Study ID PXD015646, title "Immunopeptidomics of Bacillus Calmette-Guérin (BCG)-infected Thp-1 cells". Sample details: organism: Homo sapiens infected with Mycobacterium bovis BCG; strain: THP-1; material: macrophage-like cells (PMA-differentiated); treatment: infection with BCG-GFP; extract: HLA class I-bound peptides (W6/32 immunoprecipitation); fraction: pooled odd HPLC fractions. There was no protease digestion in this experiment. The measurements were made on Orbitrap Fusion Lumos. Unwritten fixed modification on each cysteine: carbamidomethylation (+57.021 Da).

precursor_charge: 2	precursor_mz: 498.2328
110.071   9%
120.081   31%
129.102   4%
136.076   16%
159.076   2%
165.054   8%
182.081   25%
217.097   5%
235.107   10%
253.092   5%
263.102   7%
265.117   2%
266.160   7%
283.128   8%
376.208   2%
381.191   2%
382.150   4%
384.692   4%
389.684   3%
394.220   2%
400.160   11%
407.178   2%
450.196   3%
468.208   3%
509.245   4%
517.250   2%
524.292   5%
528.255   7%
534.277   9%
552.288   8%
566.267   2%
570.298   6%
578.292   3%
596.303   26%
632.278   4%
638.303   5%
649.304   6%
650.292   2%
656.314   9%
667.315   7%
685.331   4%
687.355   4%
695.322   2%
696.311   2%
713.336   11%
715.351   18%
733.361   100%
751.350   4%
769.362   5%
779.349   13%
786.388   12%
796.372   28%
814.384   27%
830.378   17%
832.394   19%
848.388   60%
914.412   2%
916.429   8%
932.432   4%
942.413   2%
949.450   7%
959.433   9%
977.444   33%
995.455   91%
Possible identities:
1) FDHKQGTY	secure
Monoisotopic mass: 994.4508 Da
Intensity explained: 74%
Order not fixed by the main ion series: none
Labelled peaks:
733.361,y6
995.455,p
848.388,y7
120.081,imm F
796.372,b7-18
814.384,b7
596.303,y5
182.081,y1
715.351,y6-18
830.378,y7-18
136.076,imm Y
786.388,a7
400.160,b3
713.336,b6
235.107,a2
656.314,b5
110.071,imm H
283.128,y2
528.255,b4
266.160,internal-HK
263.102,b2
638.303,b5-18
253.092,internal-DH
382.150,b3-18
509.245,internal-DHKQ
468.208,y4
450.196,y4-18
578.292,y5-18
265.117,y2-18
159.076,internal-GT
394.220,internal-HKQ
695.322,b6-18
696.311,b6-17